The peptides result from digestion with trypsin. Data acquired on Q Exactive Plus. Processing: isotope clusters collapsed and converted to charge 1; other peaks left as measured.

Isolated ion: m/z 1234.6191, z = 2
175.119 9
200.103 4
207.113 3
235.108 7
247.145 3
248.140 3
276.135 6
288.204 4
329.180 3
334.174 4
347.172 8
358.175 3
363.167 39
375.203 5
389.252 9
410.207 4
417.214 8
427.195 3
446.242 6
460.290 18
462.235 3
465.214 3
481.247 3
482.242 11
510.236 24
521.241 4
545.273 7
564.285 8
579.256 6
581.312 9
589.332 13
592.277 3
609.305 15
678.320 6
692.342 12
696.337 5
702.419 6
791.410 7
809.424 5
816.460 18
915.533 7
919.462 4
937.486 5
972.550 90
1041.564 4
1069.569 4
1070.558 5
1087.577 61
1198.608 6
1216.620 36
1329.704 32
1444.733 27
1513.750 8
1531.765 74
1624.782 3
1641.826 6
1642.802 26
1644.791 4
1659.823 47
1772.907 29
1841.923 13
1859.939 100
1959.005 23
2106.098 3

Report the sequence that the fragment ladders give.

The 2+ precursor at m/z 1234.6191 corresponds to a neutral mass of 2467.224 Da.

y ions in order from the C-terminus, measured from water plus a proton (19.018):
y1 175.119: +156.101 = R
y2 288.204: +113.085 = L/I
y3 389.252: +101.048 = T
y4 460.290: +71.038 = A
y5 589.332: +129.042 = E
y6 702.419: +113.087 = L/I
y7 816.460: +114.041 = N
y8 915.533: +99.073 = V
y9 972.550: +57.017 = G
y10 1087.577: +115.027 = possibly D
y11 1216.620: +129.043 = E
y12 1329.704: +113.084 = L/I
y13 1444.733: +115.029 = D
y14 1531.765: +87.032 = S
y15 1659.823: +128.058 = Q
y16 1772.907: +113.084 = L/I
y17 1859.939: +87.032 = S
y18 1959.005: +99.066 = V
Spacing between the final y ion and MH+: 509.23 = a gap, not read here

The b series goes from the N-terminus, and its starting value is a proton (1.007):
b2 235.108: +234.101 = a gap (could be A + Y, or F + S, or H + P, in either order)
b3 363.167: +128.059 = Q
b4 510.236: +147.069 = F
b5 609.305: +99.069 = V
b6 696.337: +87.032 = S
b7 809.424: +113.087 = L/I
b8 937.486: +128.062 = Q

These singly charged ions give only part of the sequence: (234.101 Da)QFVSLQSDLE(115.027 Da)GVNLEATLR. L = Leu or Ile.

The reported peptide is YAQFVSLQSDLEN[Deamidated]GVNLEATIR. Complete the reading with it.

Gap 234.101 -> YA (234.100)
Gap 115.027 -> N[Deamidated] (115.027)
Total: 2467.223 Da calculated, 2467.224 Da from the precursor.

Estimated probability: 0.99
Interpreted peaks: 175.119 is y1 +R | 288.204 is y2 +I | 389.252 is y3 +T | 460.290 is y4 +A | 589.332 is y5 +E | 702.419 is y6 +L | 816.460 is y7 +N | 915.533 is y8 +V | 972.550 is y9 +G | 1087.577 is y10 +N[Deamidated] | 1216.620 is y11 +E | 1329.704 is y12 +L | 1444.733 is y13 +D | 1531.765 is y14 +S | 1659.823 is y15 +Q | 1772.907 is y16 +L | 1859.939 is y17 +S | 1959.005 is y18 +V | 235.108 is b2 +YA | 363.167 is b3 +Q | 510.236 is b4 +F | 609.305 is b5 +V | 696.337 is b6 +S | 809.424 is b7 +L | 937.486 is b8 +Q | 1069.569 is y10-H2O | 1070.558 is y10-NH3 | 1198.608 is y11-H2O | 1513.750 is y14-H2O | 1641.826 is y15-H2O | 1642.802 is y15-NH3 | 1841.923 is y17-H2O | 592.277 is b5-NH3 | 678.320 is b6-H2O | 791.410 is b7-H2O | 919.462 is b8-H2O | 207.113 is a2 | 482.242 is a4 | 581.312 is a5 | 200.103 is internal AQ | 247.145 is internal FV | 248.140 is internal QF-CO | 276.135 is internal QF | 329.180 is internal SLQ | 334.174 is internal FVS | 347.172 is internal AQF | 375.203 is internal QFV | 446.242 is internal AQFV | 462.235 is internal QFVS